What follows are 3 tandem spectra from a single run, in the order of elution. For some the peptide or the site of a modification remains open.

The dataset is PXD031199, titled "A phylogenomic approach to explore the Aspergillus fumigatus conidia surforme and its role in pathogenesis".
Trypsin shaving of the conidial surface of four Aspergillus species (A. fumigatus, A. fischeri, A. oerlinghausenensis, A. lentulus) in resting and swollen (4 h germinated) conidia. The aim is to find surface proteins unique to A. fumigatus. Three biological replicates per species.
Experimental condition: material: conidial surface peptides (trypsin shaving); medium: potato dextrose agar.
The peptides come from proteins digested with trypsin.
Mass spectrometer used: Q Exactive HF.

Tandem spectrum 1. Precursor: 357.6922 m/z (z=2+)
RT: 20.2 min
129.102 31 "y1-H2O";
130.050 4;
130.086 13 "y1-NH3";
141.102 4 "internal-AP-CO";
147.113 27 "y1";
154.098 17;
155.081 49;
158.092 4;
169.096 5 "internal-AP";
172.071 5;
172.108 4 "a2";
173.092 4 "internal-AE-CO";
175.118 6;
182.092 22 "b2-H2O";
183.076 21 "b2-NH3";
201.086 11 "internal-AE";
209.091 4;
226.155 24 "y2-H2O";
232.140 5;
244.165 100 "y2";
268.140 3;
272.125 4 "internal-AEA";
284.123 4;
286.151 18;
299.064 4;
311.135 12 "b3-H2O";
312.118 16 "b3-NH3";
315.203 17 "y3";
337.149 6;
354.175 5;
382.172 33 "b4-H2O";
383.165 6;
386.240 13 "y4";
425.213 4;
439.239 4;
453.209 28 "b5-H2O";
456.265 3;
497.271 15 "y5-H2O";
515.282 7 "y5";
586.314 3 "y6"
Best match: QAEAAPK [99%]
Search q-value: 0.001; Order not fixed by the main ion series: none

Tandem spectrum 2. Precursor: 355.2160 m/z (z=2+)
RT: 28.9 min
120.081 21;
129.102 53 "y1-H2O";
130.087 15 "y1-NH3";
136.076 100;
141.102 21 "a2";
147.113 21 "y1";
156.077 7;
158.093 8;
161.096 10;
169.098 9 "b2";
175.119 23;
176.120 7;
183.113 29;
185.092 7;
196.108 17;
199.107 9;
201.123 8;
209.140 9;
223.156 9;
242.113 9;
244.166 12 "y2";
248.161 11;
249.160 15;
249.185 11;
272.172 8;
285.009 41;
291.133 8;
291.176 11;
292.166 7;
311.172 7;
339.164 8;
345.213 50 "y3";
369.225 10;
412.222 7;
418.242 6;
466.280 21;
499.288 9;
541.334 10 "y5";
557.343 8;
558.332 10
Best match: APPVTPK [50%]

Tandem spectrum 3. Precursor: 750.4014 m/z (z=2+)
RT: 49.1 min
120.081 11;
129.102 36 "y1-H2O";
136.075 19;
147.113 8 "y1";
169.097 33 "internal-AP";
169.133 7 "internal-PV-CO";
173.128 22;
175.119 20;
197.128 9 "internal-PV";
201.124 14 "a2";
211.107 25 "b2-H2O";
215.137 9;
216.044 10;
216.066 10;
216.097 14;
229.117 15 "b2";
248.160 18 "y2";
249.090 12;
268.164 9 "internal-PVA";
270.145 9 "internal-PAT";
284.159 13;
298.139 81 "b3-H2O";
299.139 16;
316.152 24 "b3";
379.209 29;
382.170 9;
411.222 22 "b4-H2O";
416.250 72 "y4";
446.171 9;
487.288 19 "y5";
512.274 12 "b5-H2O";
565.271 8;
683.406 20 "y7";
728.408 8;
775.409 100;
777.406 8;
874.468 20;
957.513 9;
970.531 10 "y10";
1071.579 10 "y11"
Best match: [+42.0106]-SVSITADTPVAPATK [99%]
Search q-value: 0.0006; Order not fixed by the main ion series: S1-V2, A6-T8, P9-V10, P12-A13